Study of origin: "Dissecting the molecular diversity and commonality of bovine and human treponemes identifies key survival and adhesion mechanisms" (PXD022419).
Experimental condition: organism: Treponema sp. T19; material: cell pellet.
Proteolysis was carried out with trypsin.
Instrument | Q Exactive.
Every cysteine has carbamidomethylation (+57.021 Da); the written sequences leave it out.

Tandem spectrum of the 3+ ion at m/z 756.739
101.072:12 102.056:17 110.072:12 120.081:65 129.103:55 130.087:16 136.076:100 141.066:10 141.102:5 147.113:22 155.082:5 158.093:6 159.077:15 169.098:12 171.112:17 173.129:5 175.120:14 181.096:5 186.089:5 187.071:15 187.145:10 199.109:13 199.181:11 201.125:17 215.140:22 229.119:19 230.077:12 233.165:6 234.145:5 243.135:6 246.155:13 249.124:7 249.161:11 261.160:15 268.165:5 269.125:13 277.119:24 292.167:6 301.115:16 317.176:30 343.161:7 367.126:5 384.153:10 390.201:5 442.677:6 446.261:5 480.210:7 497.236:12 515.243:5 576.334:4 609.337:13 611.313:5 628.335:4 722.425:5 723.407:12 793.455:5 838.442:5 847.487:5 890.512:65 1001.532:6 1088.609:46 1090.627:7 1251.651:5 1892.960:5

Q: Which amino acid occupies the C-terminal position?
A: K, lysine.

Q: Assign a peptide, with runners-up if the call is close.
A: IDNATLIFEYPTPALGNYKK
Conf.: 99%

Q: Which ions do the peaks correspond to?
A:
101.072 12 n/a
102.056 17 immonium E
110.072 12 n/a
120.081 65 immonium F
129.103 55 y1-H2O
130.087 16 y1-NH3
136.076 100 immonium Y
141.066 10 n/a
141.102 5 internal PA-CO
147.113 22 y1
155.082 5 n/a
158.093 6 internal NA-CO
159.077 15 n/a
169.098 12 internal PA
171.112 17 internal LG
173.129 5 n/a
175.120 14 n/a
181.096 5 internal PT-H2O
186.089 5 internal NA
187.071 15 n/a
187.145 10 internal TL-CO
199.109 13 internal PT
199.181 11 n/a
201.125 17 a2
215.140 22 internal TL
229.119 19 b2
230.077 12 internal DN
233.165 6 internal IF-CO
234.145 5 n/a
243.135 6 n/a
246.155 13 n/a
249.124 7 internal FE-CO
249.161 11 n/a
261.160 15 internal IF
268.165 5 n/a
269.125 13 n/a
277.119 24 internal FE
292.167 6 internal YK
301.115 16 internal DNA
317.176 30 n/a
343.161 7 b3
367.126 5 n/a
384.153 10 n/a
390.201 5 internal IFE
442.677 6 n/a
446.261 5 n/a
480.210 7 n/a
497.236 12 b5-H2O
515.243 5 b5
576.334 4 n/a
609.337 13 y5
611.313 5 b6-NH3
628.335 4 b6
722.425 5 y6
723.407 12 b7-H2O
793.455 5 y7
838.442 5 n/a
847.487 5 n/a
890.512 65 y8
1001.532 6 n/a
1088.609 46 y10
1090.627 7 n/a
1251.651 5 n/a
1892.960 5 n/a

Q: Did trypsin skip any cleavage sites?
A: Yes, 1: after K19.

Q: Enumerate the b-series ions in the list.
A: b2, b3, b5 and b6.